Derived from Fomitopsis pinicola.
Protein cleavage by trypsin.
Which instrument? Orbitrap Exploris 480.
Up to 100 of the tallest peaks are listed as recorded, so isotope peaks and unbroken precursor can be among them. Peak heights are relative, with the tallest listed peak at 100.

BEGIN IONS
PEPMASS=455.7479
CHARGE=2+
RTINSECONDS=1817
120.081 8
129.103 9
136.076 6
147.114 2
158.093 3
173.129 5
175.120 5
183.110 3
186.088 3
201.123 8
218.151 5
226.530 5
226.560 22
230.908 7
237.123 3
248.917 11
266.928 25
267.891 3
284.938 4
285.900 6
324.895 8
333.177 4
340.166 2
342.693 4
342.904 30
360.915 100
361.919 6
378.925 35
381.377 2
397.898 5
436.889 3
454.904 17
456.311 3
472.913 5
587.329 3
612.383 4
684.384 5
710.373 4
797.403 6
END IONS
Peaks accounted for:
147.114 y1 +K
218.151 y2 +A
333.177 y3 +D
710.373 y6 +TYL
797.403 y7 +S
201.123 b2 +LS
129.103 y1-H2O
183.110 b2-H2O
173.129 a2
136.076 imm Y
Possible sequences:
1) LSTYLDAK (90%)
Modified residues: none | Error: +0.5 ppm | Matched intensity: 13% | Cleavages seen: 5 of 7 | Residues the ladder does not order: T3-L5